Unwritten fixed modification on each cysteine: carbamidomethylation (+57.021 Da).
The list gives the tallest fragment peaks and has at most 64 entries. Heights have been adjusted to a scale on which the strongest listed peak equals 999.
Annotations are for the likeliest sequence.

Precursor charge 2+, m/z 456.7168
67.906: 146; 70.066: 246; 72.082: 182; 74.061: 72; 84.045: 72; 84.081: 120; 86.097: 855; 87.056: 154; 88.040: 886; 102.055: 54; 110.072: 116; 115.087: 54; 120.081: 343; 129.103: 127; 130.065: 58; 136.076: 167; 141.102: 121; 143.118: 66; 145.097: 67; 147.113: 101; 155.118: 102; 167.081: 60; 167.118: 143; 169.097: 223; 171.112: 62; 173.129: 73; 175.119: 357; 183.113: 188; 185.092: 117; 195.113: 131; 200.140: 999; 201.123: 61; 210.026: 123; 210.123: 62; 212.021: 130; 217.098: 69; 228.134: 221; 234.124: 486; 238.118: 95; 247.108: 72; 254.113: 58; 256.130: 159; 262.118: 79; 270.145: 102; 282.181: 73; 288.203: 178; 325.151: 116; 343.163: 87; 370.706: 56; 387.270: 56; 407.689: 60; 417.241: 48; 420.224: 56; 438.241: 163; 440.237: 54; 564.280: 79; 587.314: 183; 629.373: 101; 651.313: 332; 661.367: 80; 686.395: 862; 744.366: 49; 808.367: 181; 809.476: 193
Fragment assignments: y1 +R (175.119), y2 +I (288.203), y3 +E (417.241), y4 +M[Oxidation] (564.280), y5 +S (651.313), b2 +NF (262.118), y5-CH4SO (587.314), a1 (87.056), a2 (234.124), imm. E-H2O (84.045), imm. L/I (86.097), imm. E (102.055), imm. F (120.081)
Peptide: NFSM[Oxidation]EIR - 99%
Cleavages seen: 5 of 6 | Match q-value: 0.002 | Order not shown by the fragments: N1-F2

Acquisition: Organisms in this study: Caenorhabditis briggsae and Pristionchus pacificus. Sample conditions: material: whole animals (gravid adults); genotype: wild type; treatment: IgG control (rabbit IgG); time: adult; extract: immunoprecipitation. The protease used was trypsin. Fragmentation by HCD; spectra measured on Q Exactive Plus.